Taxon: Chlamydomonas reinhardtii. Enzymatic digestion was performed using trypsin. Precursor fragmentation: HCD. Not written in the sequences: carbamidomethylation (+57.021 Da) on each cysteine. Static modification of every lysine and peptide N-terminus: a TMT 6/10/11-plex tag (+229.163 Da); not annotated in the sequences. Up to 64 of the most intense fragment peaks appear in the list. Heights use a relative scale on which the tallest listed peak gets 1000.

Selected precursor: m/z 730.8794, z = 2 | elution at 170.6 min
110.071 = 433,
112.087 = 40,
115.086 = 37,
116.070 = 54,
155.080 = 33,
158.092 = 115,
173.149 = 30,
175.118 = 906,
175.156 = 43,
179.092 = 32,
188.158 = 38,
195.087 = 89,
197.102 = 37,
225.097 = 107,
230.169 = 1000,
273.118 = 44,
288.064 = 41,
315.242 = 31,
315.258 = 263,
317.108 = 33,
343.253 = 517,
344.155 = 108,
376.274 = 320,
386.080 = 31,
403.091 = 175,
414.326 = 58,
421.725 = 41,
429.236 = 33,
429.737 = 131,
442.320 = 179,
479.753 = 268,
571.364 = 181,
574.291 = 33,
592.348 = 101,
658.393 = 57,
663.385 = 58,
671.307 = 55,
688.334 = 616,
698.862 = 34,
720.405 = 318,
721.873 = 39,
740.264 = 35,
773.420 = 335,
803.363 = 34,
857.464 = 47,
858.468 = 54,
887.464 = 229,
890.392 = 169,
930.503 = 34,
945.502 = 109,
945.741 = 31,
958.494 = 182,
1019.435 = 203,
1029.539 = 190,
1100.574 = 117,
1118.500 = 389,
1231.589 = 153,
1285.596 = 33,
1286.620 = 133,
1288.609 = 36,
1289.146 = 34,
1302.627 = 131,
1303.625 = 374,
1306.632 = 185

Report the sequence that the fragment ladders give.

Taking the precursor at m/z 730.8794 with its charge of 2+, we get a neutral mass of 1459.744 Da.

From a start of water plus a proton (19.018), the y ions read from the C-terminal end:
y1 175.118: +156.100 = R
y ion 574.291: +399.173 = a stretch that the mass alone does not identify
y ion 688.334: +114.043 = N
y ion 803.363: +115.029 = D
y ion 890.392: +87.029 = S
y ion 1019.435: +129.043 = E
y ion 1118.500: +99.065 = V
From: last y ion; to: whole peptide (MH+); difference: 342.25 = L/I with the terminal +229.16

Take a proton (1.007) as the start and read the b series from the N-terminus:
b1 343.253: +342.246 = L/I with the terminal +229.16
b2 442.320: +99.067 = V
b3 571.364: +129.044 = E
b4 658.393: +87.029 = S
b5 773.420: +115.027 = D
b6 887.464: +114.044 = N
b7 958.494: +71.030 = A
b8 1029.539: +71.045 = A
b9 1100.574: +71.035 = A
The whole peptide (MH+ - H2O) lies 342.17 above the last b ion, matching possibly R + W

Between the cleavages of b 1100.574 and y 175.118, by the precursor mass: 186.07 = possibly W, or A + D, or E + G

The steps fix LVESDNAAA[186.07 Da]R, where a mass stands for residues that they leave open. Mass does not tell L from I, so L stands for either.

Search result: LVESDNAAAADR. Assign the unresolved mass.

186.07 = AD (calculated 186.064)
Its calculated mass is 1459.747 Da, and the precursor gives 1459.744.

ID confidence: near certain
Identified fragments: Imm-R-NH3 (112.087), y1-NH3 (158.092), y1 (175.118), cleaved tag (230.169), y2-NH3 (273.118), a1 (315.258), internal SDN (317.108), b1 (343.253), y3-NH3 (344.155), a2 (414.326), b2 (442.320), b3 (571.364), y6 (574.291), b4 (658.393), y7-NH3 (671.307), y7 (688.334), parent-H2O 2+ (721.873), b5 (773.420), y8 (803.363), b6 (887.464), y9 (890.392), a7 (930.503), b7 (958.494), y10 (1019.435), b8 (1029.539), b9 (1100.574), y11 (1118.500)